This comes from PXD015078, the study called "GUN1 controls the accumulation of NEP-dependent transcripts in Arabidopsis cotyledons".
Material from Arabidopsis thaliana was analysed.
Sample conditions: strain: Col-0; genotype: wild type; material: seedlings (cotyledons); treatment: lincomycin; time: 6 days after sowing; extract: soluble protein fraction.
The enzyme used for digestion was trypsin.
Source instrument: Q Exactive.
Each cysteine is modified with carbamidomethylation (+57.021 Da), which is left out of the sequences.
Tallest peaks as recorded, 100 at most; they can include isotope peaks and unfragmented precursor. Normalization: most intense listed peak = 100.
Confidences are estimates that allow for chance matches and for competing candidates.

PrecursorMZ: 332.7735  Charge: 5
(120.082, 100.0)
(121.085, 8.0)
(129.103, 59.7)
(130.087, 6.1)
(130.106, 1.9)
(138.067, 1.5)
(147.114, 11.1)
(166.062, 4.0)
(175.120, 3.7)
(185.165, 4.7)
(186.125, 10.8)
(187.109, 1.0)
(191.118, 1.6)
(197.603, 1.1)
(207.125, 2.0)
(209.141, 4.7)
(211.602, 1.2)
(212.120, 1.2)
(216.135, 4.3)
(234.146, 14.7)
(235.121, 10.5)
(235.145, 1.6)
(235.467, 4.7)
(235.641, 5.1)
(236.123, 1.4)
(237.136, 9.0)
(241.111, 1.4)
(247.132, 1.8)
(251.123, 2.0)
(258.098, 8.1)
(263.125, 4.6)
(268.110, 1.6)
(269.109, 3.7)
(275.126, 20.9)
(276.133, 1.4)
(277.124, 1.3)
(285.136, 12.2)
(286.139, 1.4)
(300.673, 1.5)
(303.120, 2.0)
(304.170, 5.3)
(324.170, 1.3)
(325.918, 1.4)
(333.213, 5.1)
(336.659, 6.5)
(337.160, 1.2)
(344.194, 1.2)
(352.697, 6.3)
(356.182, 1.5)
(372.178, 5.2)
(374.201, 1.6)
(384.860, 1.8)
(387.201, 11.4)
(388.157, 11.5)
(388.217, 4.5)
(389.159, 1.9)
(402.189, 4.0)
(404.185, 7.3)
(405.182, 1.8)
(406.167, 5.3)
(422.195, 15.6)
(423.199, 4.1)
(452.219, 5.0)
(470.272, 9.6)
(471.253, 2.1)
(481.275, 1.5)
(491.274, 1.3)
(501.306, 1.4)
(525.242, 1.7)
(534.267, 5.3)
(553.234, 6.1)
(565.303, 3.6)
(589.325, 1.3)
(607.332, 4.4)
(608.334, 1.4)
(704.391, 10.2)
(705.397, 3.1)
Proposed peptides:
1. FHHMFAGKPHHVSK (confidence 0.99)
Error: +3.5 ppm
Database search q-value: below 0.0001
Precursor neutral mass: 1658.831 Da
Order not fixed by the main ion series: F1-H2, F5-K8, H11-V12
Ion assignments: 147.114 -> y1 | 234.146 -> y2 | 470.272 -> y4 | 235.641 -> y4^2 | 607.332 -> y5 | 304.170 -> y5^2 | 704.391 -> y6 | 352.697 -> y6^2 | 235.467 -> y6^3 | 285.136 -> b2 | 422.195 -> b3 | 211.602 -> b3^2 | 553.234 -> b4 | 277.124 -> b4^2 | 129.103 -> y1-H2O | 130.087 -> y1-NH3 | 216.135 -> y2-H2O | 589.325 -> y5-H2O | 404.185 -> b3-H2O | 525.242 -> a4 | 186.125 -> GK internal | 187.109 -> VS internal | 207.125 -> PH-CO internal | 209.141 -> HV-CO internal | 235.121 -> PH internal | 237.136 -> HV internal | 241.111 -> HM-CO internal | 247.132 -> HH-CO internal | 269.109 -> HM internal | 275.126 -> HH internal | 276.133 -> FAG internal | 324.170 -> HVS internal | 372.178 -> PHH internal | 406.167 -> HHM internal | 120.082 -> imm(F) | 121.085 -> imm(F) isotope | 130.106 -> y1-H2O isotope | 286.139 -> b2 isotope | 423.199 -> b3 isotope | 608.334 -> y5 isotope | 705.397 -> y6 isotope